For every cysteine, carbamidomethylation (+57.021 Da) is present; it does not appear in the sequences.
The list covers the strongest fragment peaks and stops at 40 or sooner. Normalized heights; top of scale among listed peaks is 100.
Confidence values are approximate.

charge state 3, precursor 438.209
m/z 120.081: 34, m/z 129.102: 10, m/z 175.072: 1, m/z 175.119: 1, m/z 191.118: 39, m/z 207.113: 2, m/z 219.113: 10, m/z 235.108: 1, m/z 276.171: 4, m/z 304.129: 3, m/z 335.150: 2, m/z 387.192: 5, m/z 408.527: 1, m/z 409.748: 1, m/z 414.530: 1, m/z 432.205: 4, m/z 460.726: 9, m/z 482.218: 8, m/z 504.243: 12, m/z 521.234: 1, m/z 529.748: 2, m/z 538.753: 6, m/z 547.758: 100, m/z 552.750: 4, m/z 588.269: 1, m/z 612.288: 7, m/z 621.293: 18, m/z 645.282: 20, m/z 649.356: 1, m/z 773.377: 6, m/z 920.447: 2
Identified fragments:
120.08 → immonium F
175.07 → int SS
175.12 → y1
191.12 → a2
207.11 → int FS-CO
219.11 → b2
235.11 → int FS
276.17 → int FK
335.15 → y2
387.19 → y5++
414.53 → y9+++
432.21 → parent-H2O+++
460.73 → y6++
482.22 → y3
504.24 → y7++
538.75 → y8-H2O++
547.76 → y8++
612.29 → y9-H2O++
621.29 → y9++
645.28 → y4
773.38 → y5
920.45 → y6
Sequences that fit:
  AFSSFKYFCR, 99%
Mods: only the fixed ones
Chemical formula: C62H85N15O15S
Theoretical neutral mass: 1311.6070 Da
Intensity explained: 92%
Precursor neutral mass: 1311.605 Da
Residues whose order the peaks leave open: none

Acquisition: Recorded for this sample: run type: standard. For these spectra the fragmentation method was HCD. Source: synthetic peptides.